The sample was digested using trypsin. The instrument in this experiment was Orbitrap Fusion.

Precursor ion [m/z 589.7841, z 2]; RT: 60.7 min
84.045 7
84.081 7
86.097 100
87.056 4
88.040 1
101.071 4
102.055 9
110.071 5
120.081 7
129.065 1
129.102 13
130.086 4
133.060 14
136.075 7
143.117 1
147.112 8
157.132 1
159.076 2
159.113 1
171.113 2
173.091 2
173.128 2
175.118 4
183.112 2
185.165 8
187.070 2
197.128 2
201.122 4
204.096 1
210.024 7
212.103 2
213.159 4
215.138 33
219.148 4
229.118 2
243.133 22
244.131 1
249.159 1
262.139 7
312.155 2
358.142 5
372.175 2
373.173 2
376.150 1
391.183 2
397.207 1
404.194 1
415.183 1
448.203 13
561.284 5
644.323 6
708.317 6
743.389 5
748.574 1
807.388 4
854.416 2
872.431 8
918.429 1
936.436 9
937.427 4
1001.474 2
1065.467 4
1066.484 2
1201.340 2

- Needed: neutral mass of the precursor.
  1177.554 Da, i.e. (m/z − 1.00728) × 2.

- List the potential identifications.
  IEEVM(+15.99)IGEDK
Assignment confidence: 99%
Other candidates: nothing close

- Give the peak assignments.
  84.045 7 immonium E-H2O
84.081 7 immonium K-NH3
86.097 100 immonium L/I
87.056 4 none
88.040 1 immonium D
101.071 4 none
102.055 9 immonium E
110.071 5 none
120.081 7 none
129.065 1 none
129.102 13 y1-H2O
130.086 4 y1-NH3
133.060 14 none
136.075 7 none
143.117 1 internal IG-CO
147.112 8 y1
157.132 1 none
159.076 2 internal GE-CO
159.113 1 none
171.113 2 internal IG
173.091 2 none
173.128 2 none
175.118 4 none
183.112 2 none
185.165 8 none
187.070 2 internal GE
197.128 2 none
201.122 4 internal EV-CO
204.096 1 none
210.024 7 none
212.103 2 none
213.159 4 none
215.138 33 a2
219.148 4 none
229.118 2 internal EV
243.133 22 b2
244.131 1 y2-H2O
249.159 1 none
262.139 7 y2
312.155 2 none
358.142 5 internal EVM(+15.99)-H2O
372.175 2 b3
373.173 2 y3-H2O
376.150 1 internal EVM(+15.99)
391.183 2 y3
397.207 1 none
404.194 1 y7^2
415.183 1 internal IGED
448.203 13 y4
561.284 5 y5
644.323 6 y6-CH4SO
708.317 6 y6
743.389 5 y7-CH4SO
748.574 1 none
807.388 4 y7
854.416 2 none
872.431 8 y8-CH4SO
918.429 1 y8-H2O
936.436 9 y8
937.427 4 none
1001.474 2 y9-CH4SO
1065.467 4 y9
1066.484 2 none
1201.340 2 none

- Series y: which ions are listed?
  y1, y2, y3, y4, y5, y6, y7, y8 and y9.

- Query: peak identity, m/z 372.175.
  m/z 372.175 is due to b3, that is, the first 3 residues (IEE), charge 1+.

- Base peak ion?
  Peak m/z 86.097 -> immonium L/I: the immonium ion of leucine or isoleucine.

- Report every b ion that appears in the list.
  b2 and b3.